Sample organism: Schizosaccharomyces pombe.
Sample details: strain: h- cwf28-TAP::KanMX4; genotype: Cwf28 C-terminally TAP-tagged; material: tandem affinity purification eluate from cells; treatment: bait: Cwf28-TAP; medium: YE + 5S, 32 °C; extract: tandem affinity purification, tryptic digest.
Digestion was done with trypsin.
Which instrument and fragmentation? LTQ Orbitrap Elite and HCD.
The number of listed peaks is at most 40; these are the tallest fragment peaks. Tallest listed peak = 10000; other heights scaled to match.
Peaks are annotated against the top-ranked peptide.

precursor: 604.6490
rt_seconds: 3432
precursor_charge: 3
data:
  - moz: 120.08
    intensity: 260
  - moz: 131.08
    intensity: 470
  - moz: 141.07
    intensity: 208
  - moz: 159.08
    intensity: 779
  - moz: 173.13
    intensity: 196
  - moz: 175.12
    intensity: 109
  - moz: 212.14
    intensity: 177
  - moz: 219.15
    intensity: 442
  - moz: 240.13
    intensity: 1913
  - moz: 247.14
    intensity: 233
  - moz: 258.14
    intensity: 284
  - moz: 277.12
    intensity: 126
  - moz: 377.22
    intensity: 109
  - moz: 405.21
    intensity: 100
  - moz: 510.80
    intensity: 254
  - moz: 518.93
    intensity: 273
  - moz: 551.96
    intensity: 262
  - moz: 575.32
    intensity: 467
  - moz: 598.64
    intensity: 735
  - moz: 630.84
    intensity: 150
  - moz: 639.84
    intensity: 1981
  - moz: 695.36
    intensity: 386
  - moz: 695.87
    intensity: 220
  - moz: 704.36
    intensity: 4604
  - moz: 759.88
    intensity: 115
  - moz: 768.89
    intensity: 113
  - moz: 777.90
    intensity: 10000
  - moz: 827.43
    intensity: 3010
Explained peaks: {"777.90": "y12²⁺", "704.36": "y11²⁺", "827.43": "y13²⁺", "639.84": "y10²⁺", "240.13": "b3-H2O", "159.08": "b2", "598.64": "prec-H2O³⁺", "131.08": "a2", "575.32": "y9²⁺", "219.15": "int. VF-CO", "695.36": "y11-H2O²⁺", "258.14": "b3", "518.93": "y12³⁺", "551.96": "y13³⁺", "120.08": "imm F", "510.80": "y8²⁺", "247.14": "int. VF", "141.07": "b2-H2O", "630.84": "y10-H2O²⁺", "277.12": "int. FE", "768.89": "y12-H2O²⁺", "377.22": "a4", "175.12": "y1", "405.21": "b4"}
Possible sequences:
* GTVFEEEYLVNSLRR [firm, 99%]
Mods: none
Elemental formula: C80H126N22O26
Bond coverage: 7 of 14
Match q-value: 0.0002
Organism: Schizosaccharomyces pombe
Precursor neutral mass: 1810.925 Da